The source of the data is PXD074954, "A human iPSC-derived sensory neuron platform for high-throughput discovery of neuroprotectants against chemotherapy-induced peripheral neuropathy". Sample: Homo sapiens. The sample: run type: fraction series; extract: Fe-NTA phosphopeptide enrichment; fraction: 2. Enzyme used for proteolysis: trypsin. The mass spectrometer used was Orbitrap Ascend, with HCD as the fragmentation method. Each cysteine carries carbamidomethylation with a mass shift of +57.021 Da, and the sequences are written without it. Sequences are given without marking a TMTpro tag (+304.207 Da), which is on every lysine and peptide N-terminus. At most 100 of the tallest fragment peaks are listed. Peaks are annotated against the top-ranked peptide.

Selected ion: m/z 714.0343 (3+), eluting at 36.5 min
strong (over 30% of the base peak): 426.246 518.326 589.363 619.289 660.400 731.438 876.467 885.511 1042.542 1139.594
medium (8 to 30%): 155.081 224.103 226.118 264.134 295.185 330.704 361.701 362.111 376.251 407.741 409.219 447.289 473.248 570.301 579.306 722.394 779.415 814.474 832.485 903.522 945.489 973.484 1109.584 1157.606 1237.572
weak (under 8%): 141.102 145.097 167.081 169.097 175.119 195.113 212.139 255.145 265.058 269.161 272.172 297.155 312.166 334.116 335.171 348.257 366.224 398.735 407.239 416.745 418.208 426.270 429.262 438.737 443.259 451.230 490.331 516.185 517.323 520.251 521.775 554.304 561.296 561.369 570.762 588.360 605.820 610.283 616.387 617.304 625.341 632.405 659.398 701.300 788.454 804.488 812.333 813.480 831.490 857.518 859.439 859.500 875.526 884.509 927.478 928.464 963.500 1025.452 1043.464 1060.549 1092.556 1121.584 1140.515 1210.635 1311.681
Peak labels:
- y1 +R, 175.119
- y2 +P, 272.172
- y4 +PG, 426.246
- y5 +Q, 554.304
- y6 +A, 625.341
- y7 +P, 722.394
- y7++, 361.701
- y8 +G, 779.415
- y9 +P, 876.467
- y9++, 438.737
- y10 +S(+79.97), 1043.464
- y11 +P, 1140.515
- y11++, 570.762
- y12 +P, 1237.572
- y12++, 619.289
- b1 +A, 376.251
- b2 +A, 447.289
- b3 +A, 518.326
- b4 +A, 589.363
- b5 +A, 660.400
- b6 +A, 731.438
- b7 +T, 832.485
- b8 +A, 903.522
- y2-NH3, 255.145
- y3-NH3, 312.166
- y4-NH3, 409.219
- y9-NH3, 859.439
- y10-H3PO4, 945.489
- y10-H2O, 1025.452
- y10-H3PO4++, 473.248
- y11-H3PO4, 1042.542
- y11-H3PO4++, 521.775
- y12-H3PO4, 1139.594
- y12-H3PO4++, 570.301
- y12-H2O++, 610.283
- y13-H3PO4, 1210.635
- y13-H3PO4++, 605.820
- y14-H3PO4, 1311.681
- b7-H2O, 814.474
- b8-H2O, 885.511
- a1, 348.257
- a3, 490.331
- a4, 561.369
- a5, 632.405
- a7, 804.488
- a8, 875.526
- AP-CO internal, 141.102
- PG internal, 155.081
- AP internal, 169.097
- PP internal, 195.113
- QP internal, 226.118
- PS(+79.97) internal, 265.058
- PAQ internal, 297.155
- PPS(+79.97) internal, 362.111
- PGPAQ internal, 451.230
- PPS(+79.97)PG internal, 516.185
Possible peptides:
#1 AAAAAATAPPS(+79.97)PGPAQPGPR [99%]
Modified residues: phosphorylation on S11
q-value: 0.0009
Protein match: Sterile alpha motif domain-containing protein 1 (SAMD1, Q6SPF0)
Location: 151-170
Taxon: Homo sapiens
Neutral mass: 2139.081 Da